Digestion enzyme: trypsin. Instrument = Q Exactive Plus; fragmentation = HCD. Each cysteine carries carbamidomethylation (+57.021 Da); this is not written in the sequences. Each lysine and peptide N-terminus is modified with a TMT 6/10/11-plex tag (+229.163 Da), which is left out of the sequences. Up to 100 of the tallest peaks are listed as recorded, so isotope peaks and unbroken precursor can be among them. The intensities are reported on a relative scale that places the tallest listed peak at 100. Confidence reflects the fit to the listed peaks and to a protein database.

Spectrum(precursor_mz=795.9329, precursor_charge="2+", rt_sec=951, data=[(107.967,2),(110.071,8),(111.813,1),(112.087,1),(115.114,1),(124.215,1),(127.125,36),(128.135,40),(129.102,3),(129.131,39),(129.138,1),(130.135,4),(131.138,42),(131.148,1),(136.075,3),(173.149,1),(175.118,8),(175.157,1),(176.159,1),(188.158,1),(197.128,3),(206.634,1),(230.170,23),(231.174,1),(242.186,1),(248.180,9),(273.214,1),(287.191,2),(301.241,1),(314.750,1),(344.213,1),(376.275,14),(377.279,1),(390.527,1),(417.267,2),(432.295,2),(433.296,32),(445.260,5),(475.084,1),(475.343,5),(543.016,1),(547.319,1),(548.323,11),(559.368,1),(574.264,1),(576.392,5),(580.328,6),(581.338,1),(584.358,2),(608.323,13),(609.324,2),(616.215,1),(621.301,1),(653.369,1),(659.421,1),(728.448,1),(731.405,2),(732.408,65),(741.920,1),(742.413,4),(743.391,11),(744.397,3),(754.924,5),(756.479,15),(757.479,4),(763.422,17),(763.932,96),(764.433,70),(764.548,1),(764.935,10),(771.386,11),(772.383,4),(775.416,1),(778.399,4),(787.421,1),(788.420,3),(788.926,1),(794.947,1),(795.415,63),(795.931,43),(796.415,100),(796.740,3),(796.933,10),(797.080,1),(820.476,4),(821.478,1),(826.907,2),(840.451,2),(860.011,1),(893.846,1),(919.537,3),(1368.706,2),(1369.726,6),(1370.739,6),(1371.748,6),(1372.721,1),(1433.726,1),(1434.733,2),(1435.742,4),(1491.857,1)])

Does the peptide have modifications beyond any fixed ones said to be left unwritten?
Yes, this peptide has oxidation on M7.

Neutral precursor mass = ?
1589.851 Da, the result of (m/z minus 1.00728) times 2.

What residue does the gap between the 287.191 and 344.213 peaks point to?
The step is 57.022; glycine (G) has residue mass 57.021 and matches it.

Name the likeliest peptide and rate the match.
GGTYYPM(ox)TVK
Estimated confidence: 99%

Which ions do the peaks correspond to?
reporter = 127.125; reporter = 128.135; reporter = 129.131; reporter = 129.138; reporter = 130.135; reporter = 131.138; reporter = 131.148; Imm-Y = 136.075; intact tag = 230.170; intact tag isotope = 231.174; b1 = 287.191; b2 = 344.213; y1 = 376.275; y1 isotope = 377.279; a3 = 417.267; b3 = 445.260; y2 = 475.343; y3-NH3 = 559.368; y3 = 576.392; a4 = 580.328; b4 = 608.323; b4 isotope = 609.324; a5 = 743.391; a5 isotope = 744.397; y5-CH4SO = 756.479; y5-CH4SO isotope = 757.479; parent-CH4SO^2 = 763.932; parent-CH4SO^2 isotope = 764.433; parent-CH4SO^2 2nd isotope = 764.935; b5 = 771.386; b5 isotope = 772.383; parent-NH3^2 = 787.421; parent^2 = 795.931; y5 = 820.476; y5 isotope = 821.478; y6-CH4SO = 919.537

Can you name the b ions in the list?
b1, b2, b3, b4 and b5.

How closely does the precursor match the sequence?
m/z calculated: 795.9337. Resulting error: -1.0 ppm.

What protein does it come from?
Methylcrotonoyl-CoA carboxylase (D0Y83_04325, A0A5P6N976), residues 117 to 126 (not unique: other genes encoding it, 1).